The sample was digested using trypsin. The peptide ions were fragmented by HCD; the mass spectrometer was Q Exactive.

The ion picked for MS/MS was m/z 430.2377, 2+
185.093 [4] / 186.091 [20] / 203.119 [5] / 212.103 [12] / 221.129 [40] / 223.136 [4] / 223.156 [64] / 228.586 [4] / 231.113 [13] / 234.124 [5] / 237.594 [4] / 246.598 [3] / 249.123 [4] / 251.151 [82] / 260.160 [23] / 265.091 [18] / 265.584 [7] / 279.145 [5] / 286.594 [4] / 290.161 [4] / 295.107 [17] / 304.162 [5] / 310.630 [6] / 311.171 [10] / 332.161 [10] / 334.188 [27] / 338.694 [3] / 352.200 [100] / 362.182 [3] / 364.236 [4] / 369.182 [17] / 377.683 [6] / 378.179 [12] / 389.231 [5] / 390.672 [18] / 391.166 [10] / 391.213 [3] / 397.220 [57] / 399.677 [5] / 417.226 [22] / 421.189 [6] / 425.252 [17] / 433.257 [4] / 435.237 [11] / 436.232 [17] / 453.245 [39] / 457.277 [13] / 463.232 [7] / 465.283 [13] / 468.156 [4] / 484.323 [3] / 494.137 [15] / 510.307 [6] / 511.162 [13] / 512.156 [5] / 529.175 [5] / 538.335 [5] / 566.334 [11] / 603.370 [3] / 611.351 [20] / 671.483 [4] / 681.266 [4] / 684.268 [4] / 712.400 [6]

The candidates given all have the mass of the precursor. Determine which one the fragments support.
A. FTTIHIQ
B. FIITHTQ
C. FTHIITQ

A, that is, FTTIHIQ. How many b and y ions does each candidate match? 6 for A, 1 for B and 3 for C.

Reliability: secure, 98%
Ion assignments: y_2 = 260.160 | y_3 = 397.220 | y_4 = 510.307 | y_5 = 611.351 | y_6 = 712.400 | b_2 = 249.123 | b_2-H2O = 231.113 | b_3-H2O = 332.161 | a_2 = 221.129